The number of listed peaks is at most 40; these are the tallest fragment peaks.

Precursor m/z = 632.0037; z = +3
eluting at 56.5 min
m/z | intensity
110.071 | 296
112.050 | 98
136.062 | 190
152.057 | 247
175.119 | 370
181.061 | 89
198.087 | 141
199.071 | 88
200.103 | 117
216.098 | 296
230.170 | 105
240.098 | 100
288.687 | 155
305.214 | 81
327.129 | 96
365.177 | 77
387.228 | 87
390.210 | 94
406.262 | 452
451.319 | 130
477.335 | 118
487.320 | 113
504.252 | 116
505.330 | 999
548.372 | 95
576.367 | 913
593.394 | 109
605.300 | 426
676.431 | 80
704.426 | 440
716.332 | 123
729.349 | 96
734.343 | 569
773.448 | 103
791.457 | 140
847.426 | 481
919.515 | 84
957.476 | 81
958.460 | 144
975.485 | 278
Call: [+304.2071]-TVAQSQQLETNSQR
Match probability: 0.99
Chemical formula: C71[13C]7H133N23[15N]2O29
Monoisotopic mass: 1892.9877 Da
Intensity explained: 78%
Bonds covered: 12 of 13
Protein match: Replication factor C subunit 3 (RFC3, P40938)
Protein's organism: Homo sapiens
Neutral mass: 1892.989 Da
Order not shown by the fragments: S12-Q13
Fragment assignments: 175.119 y(1), 390.210 y(3), 504.252 y(4), 605.300 y(5), 734.343 y(6), 847.426 y(7), 975.485 y(8), 406.262 b(1), 505.330 b(2), 576.367 b(3), 704.426 b(4), 791.457 b(5), 919.515 b(6), 716.332 y(6)-18, 957.476 y(8)-18, 958.460 y(8)-17, 487.320 b(2)-18, 773.448 b(5)-18, 477.335 a(2), 548.372 a(3), 676.431 a(4), 198.087 int(QS-18), 200.103 int(AQ), 216.098 int(QS), 305.214 whole tag

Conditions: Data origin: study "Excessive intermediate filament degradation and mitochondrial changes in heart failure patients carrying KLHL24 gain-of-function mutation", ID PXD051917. The biological material was derived from Homo sapiens. Enzyme used for proteolysis: trypsin. Which instrument and fragmentation? Orbitrap Exploris 480 and HCD.